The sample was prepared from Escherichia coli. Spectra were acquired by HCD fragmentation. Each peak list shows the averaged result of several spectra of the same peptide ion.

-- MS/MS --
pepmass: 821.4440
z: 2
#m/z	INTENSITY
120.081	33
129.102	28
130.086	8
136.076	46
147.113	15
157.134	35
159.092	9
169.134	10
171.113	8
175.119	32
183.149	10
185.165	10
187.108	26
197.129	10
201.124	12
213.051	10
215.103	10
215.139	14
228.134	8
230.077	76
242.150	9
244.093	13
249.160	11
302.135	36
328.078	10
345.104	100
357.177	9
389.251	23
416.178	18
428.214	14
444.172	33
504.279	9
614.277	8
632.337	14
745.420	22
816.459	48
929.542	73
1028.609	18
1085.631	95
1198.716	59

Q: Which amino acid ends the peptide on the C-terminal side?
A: R, that is, arginine.

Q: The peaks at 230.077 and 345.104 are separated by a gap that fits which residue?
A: Delta = 115.027; match: aspartate (D) (residue mass 115.027).

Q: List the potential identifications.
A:
* NDDVLGVIALQDTLR, 99%

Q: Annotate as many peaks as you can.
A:
| m/z | ion |
|---|---|
| 175.119 | y1 |
| 389.251 | y3 |
| 504.279 | y4 |
| 632.337 | y5 |
| 745.420 | y6 |
| 816.459 | y7 |
| 929.542 | y8 |
| 1028.609 | y9 |
| 1085.631 | y10 |
| 1198.716 | y11 |
| 230.077 | b2 |
| 345.104 | b3 |
| 444.172 | b4 |
| 614.277 | b6 |
| 213.051 | b2-NH3 |
| 328.078 | b3-NH3 |
| 416.178 | a4 |
| 171.113 | internal-LG |
| 187.108 | internal-DV-CO |
| 197.129 | internal-TL-H2O |
| 215.103 | internal-DV |
| 215.139 | internal-TL |
| 242.150 | internal-LQ |
| 244.093 | internal-QD |
| 357.177 | internal-LQD |
| 428.214 | internal-ALQD |